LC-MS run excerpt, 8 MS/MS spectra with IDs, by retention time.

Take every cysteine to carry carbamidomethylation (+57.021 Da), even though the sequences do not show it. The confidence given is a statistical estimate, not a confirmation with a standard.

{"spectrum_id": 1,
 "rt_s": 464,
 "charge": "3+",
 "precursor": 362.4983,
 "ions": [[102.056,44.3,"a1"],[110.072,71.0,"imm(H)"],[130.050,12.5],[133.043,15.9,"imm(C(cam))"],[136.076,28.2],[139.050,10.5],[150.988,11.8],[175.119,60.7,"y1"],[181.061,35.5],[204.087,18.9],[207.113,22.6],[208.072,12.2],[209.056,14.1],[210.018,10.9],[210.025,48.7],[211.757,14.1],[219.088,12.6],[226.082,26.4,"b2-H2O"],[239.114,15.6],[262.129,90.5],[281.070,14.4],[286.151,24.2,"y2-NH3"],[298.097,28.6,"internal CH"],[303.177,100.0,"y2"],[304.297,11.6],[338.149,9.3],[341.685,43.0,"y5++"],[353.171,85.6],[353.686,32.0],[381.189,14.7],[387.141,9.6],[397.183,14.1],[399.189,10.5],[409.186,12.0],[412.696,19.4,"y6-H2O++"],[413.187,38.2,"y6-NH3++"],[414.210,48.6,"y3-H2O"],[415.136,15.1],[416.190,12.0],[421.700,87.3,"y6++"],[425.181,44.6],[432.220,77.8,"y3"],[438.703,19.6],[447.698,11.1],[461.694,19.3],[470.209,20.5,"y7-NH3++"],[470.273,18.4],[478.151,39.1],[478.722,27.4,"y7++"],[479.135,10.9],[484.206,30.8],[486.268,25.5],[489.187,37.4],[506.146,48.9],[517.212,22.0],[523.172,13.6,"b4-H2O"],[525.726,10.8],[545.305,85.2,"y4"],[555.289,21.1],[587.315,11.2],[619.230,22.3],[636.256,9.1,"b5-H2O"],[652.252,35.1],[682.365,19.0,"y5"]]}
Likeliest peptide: ENCHLEQR (prob. 0.99)
Backbone bonds with an ion: 7 of 7
Protein match: Forkhead box protein M1 (FOXM1, Q08050)
Measured neutral mass: 1084.473 Da

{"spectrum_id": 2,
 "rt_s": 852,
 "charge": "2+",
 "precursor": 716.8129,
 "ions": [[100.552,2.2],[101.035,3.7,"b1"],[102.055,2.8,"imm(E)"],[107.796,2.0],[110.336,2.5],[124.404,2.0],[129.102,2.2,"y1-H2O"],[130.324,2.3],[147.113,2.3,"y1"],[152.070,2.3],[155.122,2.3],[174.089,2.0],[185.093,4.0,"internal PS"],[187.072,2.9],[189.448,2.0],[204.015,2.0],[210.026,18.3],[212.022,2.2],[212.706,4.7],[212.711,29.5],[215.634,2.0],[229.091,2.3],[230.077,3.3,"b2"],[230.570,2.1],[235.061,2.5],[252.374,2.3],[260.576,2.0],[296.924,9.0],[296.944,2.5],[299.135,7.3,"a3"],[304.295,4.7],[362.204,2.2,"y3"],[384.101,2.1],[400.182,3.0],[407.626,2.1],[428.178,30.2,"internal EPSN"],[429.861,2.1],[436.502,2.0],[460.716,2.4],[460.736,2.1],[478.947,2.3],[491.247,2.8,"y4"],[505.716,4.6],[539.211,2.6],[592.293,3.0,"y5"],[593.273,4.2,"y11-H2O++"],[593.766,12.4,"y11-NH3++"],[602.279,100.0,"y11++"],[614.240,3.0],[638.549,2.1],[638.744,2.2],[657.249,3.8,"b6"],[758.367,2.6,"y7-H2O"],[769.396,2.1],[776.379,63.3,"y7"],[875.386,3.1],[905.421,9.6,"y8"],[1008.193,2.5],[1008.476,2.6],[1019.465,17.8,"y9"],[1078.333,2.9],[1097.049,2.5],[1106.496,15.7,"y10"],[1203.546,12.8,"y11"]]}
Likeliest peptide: (+43.01)-GEPSNEPSTETNK (prob. 0.99)
Backbone bonds with an ion: 10 of 12
Protein match: Zinc transporter ZIP10 (SLC39A10, Q9ULF5)
Measured neutral mass: 1431.611 Da

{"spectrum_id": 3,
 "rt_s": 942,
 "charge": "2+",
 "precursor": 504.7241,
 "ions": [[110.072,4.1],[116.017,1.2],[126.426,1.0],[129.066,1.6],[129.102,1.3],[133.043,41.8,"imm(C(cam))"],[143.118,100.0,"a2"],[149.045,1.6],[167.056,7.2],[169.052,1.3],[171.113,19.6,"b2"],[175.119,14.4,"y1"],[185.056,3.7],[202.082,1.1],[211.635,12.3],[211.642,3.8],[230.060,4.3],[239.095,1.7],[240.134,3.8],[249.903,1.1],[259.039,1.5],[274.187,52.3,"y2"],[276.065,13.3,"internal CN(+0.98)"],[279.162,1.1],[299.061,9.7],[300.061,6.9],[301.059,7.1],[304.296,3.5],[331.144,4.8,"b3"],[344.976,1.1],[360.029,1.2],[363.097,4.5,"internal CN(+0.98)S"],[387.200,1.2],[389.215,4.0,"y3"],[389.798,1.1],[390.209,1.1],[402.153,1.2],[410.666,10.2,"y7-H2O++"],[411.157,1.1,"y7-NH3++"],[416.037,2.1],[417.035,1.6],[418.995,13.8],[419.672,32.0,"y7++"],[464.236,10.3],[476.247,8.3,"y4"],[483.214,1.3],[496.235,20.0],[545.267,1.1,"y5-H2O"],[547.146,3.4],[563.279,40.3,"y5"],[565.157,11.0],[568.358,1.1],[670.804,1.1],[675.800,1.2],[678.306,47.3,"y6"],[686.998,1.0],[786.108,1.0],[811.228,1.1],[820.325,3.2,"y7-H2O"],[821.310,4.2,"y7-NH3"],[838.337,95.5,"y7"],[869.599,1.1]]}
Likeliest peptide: GICN(+0.98)SSDVR (prob. 0.99)
Backbone bonds with an ion: 7 of 8
Protein match: Attractin (ATRN, O75882)
Measured neutral mass: 1007.434 Da

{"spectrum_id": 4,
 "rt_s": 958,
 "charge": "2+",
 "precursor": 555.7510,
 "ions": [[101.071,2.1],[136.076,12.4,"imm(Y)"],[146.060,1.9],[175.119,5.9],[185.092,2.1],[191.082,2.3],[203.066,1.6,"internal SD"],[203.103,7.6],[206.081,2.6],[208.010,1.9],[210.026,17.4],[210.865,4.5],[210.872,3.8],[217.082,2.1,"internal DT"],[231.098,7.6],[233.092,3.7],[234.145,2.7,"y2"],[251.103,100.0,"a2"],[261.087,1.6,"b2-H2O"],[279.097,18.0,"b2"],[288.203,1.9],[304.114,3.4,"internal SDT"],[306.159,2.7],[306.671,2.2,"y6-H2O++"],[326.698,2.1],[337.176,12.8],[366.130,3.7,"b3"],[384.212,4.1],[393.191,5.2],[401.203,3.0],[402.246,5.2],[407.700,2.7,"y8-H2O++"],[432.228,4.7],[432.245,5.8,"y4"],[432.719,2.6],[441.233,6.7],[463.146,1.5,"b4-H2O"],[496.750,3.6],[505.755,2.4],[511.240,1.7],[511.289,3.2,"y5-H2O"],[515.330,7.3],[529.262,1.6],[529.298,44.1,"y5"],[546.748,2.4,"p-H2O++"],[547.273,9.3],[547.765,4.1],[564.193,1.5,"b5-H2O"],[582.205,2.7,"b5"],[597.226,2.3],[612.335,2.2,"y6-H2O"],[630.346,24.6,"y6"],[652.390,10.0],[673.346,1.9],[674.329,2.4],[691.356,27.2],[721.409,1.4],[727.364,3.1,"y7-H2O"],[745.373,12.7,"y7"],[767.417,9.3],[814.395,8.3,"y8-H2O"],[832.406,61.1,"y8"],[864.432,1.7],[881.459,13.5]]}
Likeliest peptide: N(+0.98)YSDTPPTSK (prob. 0.99)
Backbone bonds with an ion: 6 of 9
Protein match: Twisted gastrulation protein homolog 1 (TWSG1, Q9GZX9)
Measured neutral mass: 1109.487 Da

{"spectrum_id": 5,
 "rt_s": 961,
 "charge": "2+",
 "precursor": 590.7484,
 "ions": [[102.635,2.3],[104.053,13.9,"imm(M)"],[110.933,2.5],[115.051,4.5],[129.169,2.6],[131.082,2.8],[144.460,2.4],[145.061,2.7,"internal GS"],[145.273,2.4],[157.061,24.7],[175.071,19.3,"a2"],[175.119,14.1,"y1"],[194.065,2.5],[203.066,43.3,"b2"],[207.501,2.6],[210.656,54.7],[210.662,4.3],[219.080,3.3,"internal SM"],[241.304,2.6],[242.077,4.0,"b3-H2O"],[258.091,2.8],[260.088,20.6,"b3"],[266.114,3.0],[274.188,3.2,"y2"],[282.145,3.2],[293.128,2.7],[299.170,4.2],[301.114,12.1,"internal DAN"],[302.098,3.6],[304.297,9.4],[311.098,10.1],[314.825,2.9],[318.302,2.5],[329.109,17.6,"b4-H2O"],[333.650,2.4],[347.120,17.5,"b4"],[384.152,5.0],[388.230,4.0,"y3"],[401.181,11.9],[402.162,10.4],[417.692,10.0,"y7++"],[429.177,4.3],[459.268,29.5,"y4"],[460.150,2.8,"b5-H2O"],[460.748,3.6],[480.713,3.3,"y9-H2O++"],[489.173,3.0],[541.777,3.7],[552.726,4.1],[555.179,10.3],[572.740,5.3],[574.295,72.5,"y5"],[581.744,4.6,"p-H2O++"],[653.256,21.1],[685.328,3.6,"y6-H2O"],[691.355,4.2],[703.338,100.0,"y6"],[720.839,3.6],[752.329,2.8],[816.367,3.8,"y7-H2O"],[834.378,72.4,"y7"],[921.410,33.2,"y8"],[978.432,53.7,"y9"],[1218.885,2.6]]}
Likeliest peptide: SDGSMEDANVR (prob. 0.99)
Backbone bonds with an ion: 9 of 10
Protein match: Abnormal spindle-like microcephaly-associated protein (ASPM, Q8IZT6)
Measured neutral mass: 1179.482 Da

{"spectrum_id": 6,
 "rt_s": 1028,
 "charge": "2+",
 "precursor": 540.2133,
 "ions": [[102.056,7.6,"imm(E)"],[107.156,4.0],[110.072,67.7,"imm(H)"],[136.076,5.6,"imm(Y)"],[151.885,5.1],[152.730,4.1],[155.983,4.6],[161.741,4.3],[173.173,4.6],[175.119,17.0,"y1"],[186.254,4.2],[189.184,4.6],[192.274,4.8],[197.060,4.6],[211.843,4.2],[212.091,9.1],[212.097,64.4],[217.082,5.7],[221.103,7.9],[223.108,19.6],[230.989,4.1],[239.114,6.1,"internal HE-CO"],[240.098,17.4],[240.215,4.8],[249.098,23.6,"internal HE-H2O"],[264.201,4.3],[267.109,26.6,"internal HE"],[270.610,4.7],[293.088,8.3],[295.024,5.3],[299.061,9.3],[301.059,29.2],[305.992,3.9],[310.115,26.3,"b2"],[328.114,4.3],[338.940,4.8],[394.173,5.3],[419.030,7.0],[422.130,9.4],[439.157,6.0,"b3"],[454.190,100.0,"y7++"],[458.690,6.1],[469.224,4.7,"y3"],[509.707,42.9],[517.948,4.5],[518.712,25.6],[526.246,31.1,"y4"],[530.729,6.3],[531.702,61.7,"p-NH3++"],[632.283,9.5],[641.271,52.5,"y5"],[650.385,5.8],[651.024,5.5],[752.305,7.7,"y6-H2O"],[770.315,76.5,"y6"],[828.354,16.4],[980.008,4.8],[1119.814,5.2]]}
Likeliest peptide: (+43.01)-EHEDGYMR (prob. 0.99)
Backbone bonds with an ion: 6 of 7
Protein match: Histone H4 transcription factor (HINFP, Q9BQA5)
Measured neutral mass: 1078.412 Da

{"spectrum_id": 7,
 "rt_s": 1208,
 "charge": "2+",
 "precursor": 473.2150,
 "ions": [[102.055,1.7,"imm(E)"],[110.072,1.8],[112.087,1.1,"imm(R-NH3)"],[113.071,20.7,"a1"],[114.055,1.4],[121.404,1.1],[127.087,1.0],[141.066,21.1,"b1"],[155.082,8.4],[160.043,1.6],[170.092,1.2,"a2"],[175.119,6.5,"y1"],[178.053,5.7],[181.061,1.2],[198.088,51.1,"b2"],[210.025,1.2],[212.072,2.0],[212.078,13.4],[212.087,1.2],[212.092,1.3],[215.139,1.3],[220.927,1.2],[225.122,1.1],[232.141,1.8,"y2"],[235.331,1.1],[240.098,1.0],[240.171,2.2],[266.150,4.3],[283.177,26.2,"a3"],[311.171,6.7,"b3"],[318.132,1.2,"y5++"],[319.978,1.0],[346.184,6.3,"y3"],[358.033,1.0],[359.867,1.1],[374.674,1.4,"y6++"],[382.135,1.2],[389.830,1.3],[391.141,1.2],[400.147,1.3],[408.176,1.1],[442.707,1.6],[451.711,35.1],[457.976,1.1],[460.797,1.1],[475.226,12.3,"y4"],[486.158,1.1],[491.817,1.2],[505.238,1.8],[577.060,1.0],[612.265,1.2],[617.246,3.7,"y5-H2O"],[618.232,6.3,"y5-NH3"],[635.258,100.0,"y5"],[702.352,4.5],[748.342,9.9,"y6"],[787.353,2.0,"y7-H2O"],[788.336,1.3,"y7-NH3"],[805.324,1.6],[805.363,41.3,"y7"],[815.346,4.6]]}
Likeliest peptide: (+43.01)-PGICENGR (prob. 0.99)
Backbone bonds with an ion: 7 of 7
Measured neutral mass: 944.415 Da

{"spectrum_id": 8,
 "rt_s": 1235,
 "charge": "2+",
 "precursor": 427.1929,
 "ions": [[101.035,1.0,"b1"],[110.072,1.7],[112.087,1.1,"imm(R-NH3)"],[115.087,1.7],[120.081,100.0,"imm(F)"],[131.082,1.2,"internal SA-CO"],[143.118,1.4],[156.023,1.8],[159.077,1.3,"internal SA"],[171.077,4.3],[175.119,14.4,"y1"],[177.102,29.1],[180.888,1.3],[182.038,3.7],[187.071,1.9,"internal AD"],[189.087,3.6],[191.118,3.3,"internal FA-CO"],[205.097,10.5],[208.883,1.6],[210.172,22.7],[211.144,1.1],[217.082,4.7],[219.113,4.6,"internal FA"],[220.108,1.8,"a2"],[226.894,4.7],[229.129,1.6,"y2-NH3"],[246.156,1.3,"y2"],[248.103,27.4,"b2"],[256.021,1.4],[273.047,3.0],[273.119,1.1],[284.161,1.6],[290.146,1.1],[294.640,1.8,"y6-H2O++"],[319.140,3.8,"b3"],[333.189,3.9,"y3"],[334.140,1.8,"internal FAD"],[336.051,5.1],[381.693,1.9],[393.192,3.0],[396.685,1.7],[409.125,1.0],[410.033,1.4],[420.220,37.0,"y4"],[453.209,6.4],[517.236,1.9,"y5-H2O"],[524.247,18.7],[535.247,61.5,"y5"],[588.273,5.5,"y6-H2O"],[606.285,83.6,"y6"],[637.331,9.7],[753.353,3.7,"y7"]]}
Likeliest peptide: (+43.01)-GFADSSAR (prob. 0.99)
Backbone bonds with an ion: 7 of 7
Protein match: Zinc finger protein 48 (ZNF48, Q96MX3)
Measured neutral mass: 852.371 Da

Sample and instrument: The biological source of the sample is Homo sapiens. Recorded for this sample: strain: U2OS; material: cells; method: Q Exactive HF; fraction: F0. Proteins were cut into peptides with trypsin. Tandem mass spectra were obtained by HCD.